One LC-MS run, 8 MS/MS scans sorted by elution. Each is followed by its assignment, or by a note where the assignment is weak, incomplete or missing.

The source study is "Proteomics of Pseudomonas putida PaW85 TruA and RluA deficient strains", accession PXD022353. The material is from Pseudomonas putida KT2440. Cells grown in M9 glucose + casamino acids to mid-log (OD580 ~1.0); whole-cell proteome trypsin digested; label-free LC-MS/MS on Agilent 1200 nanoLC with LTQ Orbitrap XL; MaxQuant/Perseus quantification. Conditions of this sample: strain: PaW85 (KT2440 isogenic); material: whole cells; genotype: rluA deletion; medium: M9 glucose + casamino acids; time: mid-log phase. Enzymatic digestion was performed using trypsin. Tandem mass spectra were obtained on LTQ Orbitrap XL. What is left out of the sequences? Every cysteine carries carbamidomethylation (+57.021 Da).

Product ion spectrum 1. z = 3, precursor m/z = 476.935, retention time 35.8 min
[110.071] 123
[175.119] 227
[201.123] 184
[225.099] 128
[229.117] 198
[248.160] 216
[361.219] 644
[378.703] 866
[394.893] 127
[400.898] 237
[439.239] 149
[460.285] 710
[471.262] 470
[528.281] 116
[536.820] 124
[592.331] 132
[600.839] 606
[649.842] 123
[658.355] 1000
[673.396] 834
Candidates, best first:
- LDQKRN[Deamidated]NVVVSR [0.90]
Formula: C59H105N21O20 | Calculated monoisotopic mass: 1427.7845 Da | Matched intensity: 90% | Species: Pseudomonas putida | Stretches of unproven order: K4-N6, N7-V8, V10-S11
Assignments: 175.119 -> y1, 361.219 -> y3, 460.285 -> y4, 673.396 -> y6, 536.820 -> y9²⁺, 600.839 -> y10²⁺, 400.898 -> y10³⁺, 658.355 -> y11²⁺, 439.239 -> y11³⁺, 229.117 -> b2, 378.703 -> b6²⁺, 592.331 -> y10-NH3²⁺, 649.842 -> y11-NH3²⁺, 201.123 -> a2, 471.262 -> parent-NH3³⁺

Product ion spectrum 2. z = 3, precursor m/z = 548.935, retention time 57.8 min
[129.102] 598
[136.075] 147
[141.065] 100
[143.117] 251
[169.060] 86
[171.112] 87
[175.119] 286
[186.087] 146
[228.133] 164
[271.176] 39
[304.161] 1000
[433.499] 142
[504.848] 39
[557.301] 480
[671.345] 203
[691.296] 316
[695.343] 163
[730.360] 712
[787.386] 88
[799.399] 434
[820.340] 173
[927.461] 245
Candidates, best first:
- ANGN[Deamidated]RVVLEGNTDER [0.85]
- anything else [0.15]
Formula: C65H109N23O27 | Calculated monoisotopic mass: 1643.7863 Da | Matched intensity: 50% | Species: Pseudomonas putida | Stretches of unproven order: G3-L8, G10-D13
Assignments: 175.119 -> y1, 304.161 -> y2, 691.296 -> y6, 820.340 -> y7, 730.360 -> y13²⁺, 787.386 -> y14²⁺, 186.087 -> b2, 169.060 -> b2-NH3, 695.343 -> b7-NH3

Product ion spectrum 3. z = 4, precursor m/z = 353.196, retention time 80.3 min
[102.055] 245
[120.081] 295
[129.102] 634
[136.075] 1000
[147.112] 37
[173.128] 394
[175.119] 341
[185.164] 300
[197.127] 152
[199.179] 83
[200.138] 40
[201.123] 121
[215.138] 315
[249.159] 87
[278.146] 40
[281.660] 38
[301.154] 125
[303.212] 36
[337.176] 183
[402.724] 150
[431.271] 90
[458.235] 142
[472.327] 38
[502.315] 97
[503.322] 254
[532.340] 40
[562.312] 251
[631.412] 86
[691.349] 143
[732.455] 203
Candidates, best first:
- AKLYELEMQKR picked at isotope +1 [0.99]
Formula: C62H105N17O18S | Calculated monoisotopic mass: 1407.7544 Da | Matched intensity: 45% | Species: Pseudomonas putida | Stretches of unproven order: A1-K2, L3-E5
Assignments: 175.119 -> y1, 303.212 -> y2, 431.271 -> y3, 562.312 -> y4, 281.660 -> y4²⁺, 691.349 -> y5, 402.724 -> y6²⁺, 200.138 -> b2, 337.176 -> y5-H2O²⁺, 458.235 -> y7-H2O²⁺, 102.055 -> immonium E, 136.075 -> immonium Y

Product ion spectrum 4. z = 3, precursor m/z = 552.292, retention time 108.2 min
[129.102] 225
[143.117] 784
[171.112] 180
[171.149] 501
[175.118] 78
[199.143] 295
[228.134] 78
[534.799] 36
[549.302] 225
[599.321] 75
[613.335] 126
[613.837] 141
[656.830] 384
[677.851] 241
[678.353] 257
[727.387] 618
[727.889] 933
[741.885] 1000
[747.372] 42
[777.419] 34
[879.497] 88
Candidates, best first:
- GLGLDEVREHTSAIR picked at isotope +2 [0.90]
Formula: C69H117N23O24 | Calculated monoisotopic mass: 1651.8642 Da | Matched intensity: 41% | Species: Pseudomonas putida | Stretches of unproven order: G1-L2, V7-I14
Assignments: 175.118 -> y1, 534.799 -> y9²⁺, 599.321 -> y10²⁺, 656.830 -> y11²⁺, 741.885 -> y13²⁺, 171.112 -> b2, 228.134 -> b3, 143.117 -> a2

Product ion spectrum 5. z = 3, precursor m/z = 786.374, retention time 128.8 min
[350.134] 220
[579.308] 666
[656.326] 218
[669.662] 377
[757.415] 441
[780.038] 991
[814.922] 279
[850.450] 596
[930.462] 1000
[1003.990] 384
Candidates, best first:
- EGYFCADLKDSQPGRPVFNR picked at isotope +1 [0.60]
- EGYFCADLKDSRPGQPVFNR picked at isotope +1 [0.25]
The fragments do not clearly separate these candidates.
Assignments for the leading candidate: 579.308 -> y10²⁺, 757.415 -> y13²⁺, 814.922 -> y14²⁺, 850.450 -> y15²⁺, 930.462 -> y16²⁺, 1003.990 -> y17²⁺, 669.662 -> y17³⁺, 350.134 -> b3, 780.038 -> parent-H2O³⁺

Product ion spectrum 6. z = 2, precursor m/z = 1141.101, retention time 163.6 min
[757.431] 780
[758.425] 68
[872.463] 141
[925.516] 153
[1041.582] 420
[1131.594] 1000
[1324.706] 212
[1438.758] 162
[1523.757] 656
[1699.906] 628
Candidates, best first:
- EATEAAIRNPLLEDVNLQGAR picked at isotope +1 [0.90]
Formula: C96H162N30O34 | Calculated monoisotopic mass: 2279.1870 Da | Matched intensity: 74% | Species: Pseudomonas putida | Stretches of unproven order: E1-E4, A5-R8, P10-E13, V15-R21
Assignments: 757.431 -> y7, 872.463 -> y8, 1324.706 -> y12, 1438.758 -> y13, 925.516 -> y17²⁺, 1523.757 -> b14, 1131.594 -> parent-H2O²⁺

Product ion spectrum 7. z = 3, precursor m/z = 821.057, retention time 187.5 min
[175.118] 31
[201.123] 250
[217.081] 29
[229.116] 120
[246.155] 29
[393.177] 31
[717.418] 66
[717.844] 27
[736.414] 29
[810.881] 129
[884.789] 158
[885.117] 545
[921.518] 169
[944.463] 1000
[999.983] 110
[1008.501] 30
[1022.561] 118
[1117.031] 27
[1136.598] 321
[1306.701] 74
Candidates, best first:
- DLSEQPAVADEFAEAVREEQAR picked at isotope +1 [0.90]
Formula: C103H162N30O40 | Calculated monoisotopic mass: 2459.1565 Da | Matched intensity: 53% | Species: Pseudomonas putida | Stretches of unproven order: D1-L2, S3-E4, P6-V8, A9-D10, E11-Q20
Assignments: 175.118 -> y1, 246.155 -> y2, 717.844 -> y12²⁺, 810.881 -> y14²⁺, 944.463 -> y17²⁺, 1008.501 -> y18²⁺, 229.116 -> b2, 999.983 -> y18-NH3²⁺, 201.123 -> a2, 217.081 -> internal SE

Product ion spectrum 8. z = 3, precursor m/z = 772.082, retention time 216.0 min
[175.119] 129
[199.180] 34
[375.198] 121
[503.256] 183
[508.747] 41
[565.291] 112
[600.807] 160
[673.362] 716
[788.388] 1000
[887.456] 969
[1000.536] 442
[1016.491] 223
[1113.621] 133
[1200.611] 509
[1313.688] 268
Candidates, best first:
- KVGTTGEEVDLALLVDGLQAER picked at isotope +1 [0.65]
- KVGTTGEDIDLALLVDGLQAER picked at isotope +1 [0.25]
The fragments do not clearly separate these candidates.
Assignments for the leading candidate: 175.119 -> y1, 375.198 -> y3, 503.256 -> y4, 788.388 -> y7, 887.456 -> y8, 1000.536 -> y9, 1113.621 -> y10, 1016.491 -> b10, 508.747 -> b10²⁺, 565.291 -> b11²⁺, 1200.611 -> b12, 600.807 -> b12²⁺, 1313.688 -> b13